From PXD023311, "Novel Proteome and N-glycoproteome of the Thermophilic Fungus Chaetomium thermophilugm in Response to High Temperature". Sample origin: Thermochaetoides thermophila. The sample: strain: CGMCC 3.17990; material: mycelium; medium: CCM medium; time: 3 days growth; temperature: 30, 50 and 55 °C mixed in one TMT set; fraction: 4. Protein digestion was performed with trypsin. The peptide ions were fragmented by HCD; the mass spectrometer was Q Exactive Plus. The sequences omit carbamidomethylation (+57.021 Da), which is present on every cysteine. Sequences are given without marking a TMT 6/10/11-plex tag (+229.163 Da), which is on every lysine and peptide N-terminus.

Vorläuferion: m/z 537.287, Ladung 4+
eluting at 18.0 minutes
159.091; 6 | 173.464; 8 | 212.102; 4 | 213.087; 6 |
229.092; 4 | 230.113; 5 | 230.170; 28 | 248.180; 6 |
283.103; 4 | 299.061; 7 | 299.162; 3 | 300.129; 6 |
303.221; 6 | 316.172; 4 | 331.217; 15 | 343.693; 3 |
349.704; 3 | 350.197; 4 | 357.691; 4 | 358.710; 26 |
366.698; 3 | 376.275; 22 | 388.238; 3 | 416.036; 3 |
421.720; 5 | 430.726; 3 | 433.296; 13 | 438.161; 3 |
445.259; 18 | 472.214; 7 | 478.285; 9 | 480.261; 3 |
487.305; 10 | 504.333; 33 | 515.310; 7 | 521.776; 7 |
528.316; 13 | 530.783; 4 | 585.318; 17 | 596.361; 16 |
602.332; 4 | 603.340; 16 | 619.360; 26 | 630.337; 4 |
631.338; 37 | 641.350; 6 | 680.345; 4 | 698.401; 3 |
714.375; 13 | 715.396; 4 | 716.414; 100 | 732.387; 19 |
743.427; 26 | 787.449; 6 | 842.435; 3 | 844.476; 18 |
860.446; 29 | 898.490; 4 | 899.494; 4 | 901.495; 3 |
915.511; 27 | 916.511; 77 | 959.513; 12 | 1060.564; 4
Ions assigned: 716.414: y4; 631.338: b4; 504.333: y2; 860.446: b6; 230.170: cleaved tag; 619.360: y3; 358.710: y4 2+; 376.275: y1; 732.387: b5; 445.259: b3; 603.340: a4; 714.375: b5-H2O; 959.513: b7; 487.305: y2-NH3; 787.449: y5; 213.087: int. PD; 300.129: int. ANN; 159.091: immonium W; 230.113: int. TQ; 229.092: int. NN; 212.102: int. TQ-H2O; 350.197: y4-NH3 2+; 602.332: y3-NH3; 1060.564: b8; 901.495: y6; 698.401: y4-H2O; 842.435: b6-H2O; 388.238: b2; 349.704: y4-H2O 2+
Leading candidate: SAGWTQVTANNAPDQK (near certain)
Mods: only the fixed ones
Formula: C87[13C]8H150N24[15N]2O30
Theoretical neutral mass: 2145.1220 Da
Cleavages seen: 13 of 15
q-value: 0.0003
Protein: Cellobiose dehydrogenase-like protein (CTHT_0022390, G0S434)
Position in protein: 407-422
Taxon: Chaetomium thermophilum
Observed mass: 2145.119 Da
Order not shown by the fragments: S1-A2, A9-N10